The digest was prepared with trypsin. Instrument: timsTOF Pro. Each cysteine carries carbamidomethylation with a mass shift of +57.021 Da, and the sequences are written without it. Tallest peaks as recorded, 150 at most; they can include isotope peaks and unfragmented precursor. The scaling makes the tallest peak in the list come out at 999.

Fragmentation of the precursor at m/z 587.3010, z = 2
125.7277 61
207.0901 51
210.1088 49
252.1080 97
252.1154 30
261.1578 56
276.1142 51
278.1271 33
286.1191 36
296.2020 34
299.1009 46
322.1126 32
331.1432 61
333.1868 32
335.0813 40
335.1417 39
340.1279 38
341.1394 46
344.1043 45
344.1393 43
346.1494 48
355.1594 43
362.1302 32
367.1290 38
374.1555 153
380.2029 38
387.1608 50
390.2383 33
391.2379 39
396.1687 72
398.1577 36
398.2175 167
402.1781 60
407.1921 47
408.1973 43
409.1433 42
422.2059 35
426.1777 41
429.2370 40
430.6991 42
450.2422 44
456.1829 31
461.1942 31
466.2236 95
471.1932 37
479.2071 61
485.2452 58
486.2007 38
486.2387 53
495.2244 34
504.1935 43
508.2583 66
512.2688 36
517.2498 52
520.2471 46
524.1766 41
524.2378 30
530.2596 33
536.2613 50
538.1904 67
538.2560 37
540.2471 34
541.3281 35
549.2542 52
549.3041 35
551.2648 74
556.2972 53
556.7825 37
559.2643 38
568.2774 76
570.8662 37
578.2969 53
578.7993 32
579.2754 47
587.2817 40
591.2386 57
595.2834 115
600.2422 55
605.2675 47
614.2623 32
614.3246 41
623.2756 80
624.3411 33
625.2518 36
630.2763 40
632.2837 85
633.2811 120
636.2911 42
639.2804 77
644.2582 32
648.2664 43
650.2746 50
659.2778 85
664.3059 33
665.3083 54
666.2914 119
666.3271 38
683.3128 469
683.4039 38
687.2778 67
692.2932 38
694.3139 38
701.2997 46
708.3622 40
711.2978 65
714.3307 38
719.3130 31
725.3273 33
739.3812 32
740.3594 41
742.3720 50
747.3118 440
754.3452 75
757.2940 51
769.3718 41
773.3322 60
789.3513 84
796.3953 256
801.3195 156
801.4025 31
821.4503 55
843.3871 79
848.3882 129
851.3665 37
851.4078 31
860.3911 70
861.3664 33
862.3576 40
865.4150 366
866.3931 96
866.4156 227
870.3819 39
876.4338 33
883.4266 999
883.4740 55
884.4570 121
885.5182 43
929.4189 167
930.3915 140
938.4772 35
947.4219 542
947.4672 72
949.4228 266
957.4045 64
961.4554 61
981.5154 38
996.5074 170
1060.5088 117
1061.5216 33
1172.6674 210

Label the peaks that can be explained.
261.16 -> y2 | 398.22 -> y3 | 485.25 -> y4 | 632.28 -> y5 | 747.31 -> y6 | 374.16 -> y6^2+ | 860.39 -> y7 | 430.70 -> y7^2+ | 947.42 -> y8 | 1060.51 -> y9 | 380.20 -> y3-H2O | 614.26 -> y5-H2O | 683.31 -> y6-CH4SO | 796.40 -> y7-CH4SO | 883.43 -> y8-CH4SO | 929.42 -> y8-H2O | 930.39 -> y8-NH3 | 996.51 -> y9-CH4SO | 296.20 -> b3-H2O | 578.30 -> prec-H2O^2+ | 429.24 -> int. LSLD | 578.80 -> prec-H2O^2+ isotope | 1061.52 -> y9 isotope

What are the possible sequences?
1) LLSLDM(ox)SHNK [0.99]

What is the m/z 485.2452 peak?
m/z 485.2452: y4, the last 4 residues (SHNK), charge 1+.

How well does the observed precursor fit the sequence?
The theoretical m/z is 587.3003, which gives an error of +1.3 ppm.